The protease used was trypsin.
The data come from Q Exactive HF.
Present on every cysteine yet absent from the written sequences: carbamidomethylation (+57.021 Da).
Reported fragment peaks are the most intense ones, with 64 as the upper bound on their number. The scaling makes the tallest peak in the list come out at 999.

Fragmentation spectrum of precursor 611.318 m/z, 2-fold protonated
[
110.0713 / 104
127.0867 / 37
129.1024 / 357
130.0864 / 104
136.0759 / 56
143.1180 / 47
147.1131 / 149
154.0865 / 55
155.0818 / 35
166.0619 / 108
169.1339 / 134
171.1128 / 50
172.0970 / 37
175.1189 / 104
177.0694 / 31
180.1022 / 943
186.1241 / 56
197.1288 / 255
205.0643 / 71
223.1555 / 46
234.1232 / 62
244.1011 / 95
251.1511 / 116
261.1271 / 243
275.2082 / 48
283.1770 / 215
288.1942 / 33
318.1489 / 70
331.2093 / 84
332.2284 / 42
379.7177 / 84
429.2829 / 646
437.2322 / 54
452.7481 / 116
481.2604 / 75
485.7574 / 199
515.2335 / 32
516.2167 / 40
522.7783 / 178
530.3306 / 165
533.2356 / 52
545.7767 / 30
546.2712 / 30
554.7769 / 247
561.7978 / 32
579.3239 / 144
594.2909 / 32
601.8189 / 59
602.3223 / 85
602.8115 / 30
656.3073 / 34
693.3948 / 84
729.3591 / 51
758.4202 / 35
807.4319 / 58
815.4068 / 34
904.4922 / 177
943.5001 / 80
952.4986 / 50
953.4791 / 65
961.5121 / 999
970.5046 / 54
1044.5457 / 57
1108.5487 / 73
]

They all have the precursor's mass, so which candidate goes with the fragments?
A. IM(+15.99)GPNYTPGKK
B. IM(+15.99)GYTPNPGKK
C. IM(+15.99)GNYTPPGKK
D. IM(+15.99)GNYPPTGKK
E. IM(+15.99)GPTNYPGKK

Answer: A
Matched b and y ions by option: 15 for A, 12 for B, 12 for C, 12 for D and 13 for E.

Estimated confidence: 99%
Explained peaks:
961.5121 y9
429.2829 y4
129.1024 y1-H2O
197.1288 b2-CH4SO
554.7769 y10^2
261.1271 b2
283.1770 PGK internal
522.7783 y10-CH4SO^2
904.4922 y8
530.3306 y5
147.1131 y1
579.3239 precursor-CH4SO^2
452.7481 y8^2
130.0864 y1-NH3
693.3948 y6
943.5001 y9-H2O
481.2604 y9^2
1108.5487 y10
205.0643 M(+15.99)G internal
318.1489 b3
807.4319 y7
1044.5457 y10-CH4SO
136.0759 imm Y
186.1241 GK internal
729.3591 b7-CH4SO
275.2082 y2
332.2284 y3
127.0867 GP-CO internal
155.0818 GP internal
177.0694 M(+15.99)G-CO internal
545.7767 y10-H2O^2
602.8115 precursor-NH3^2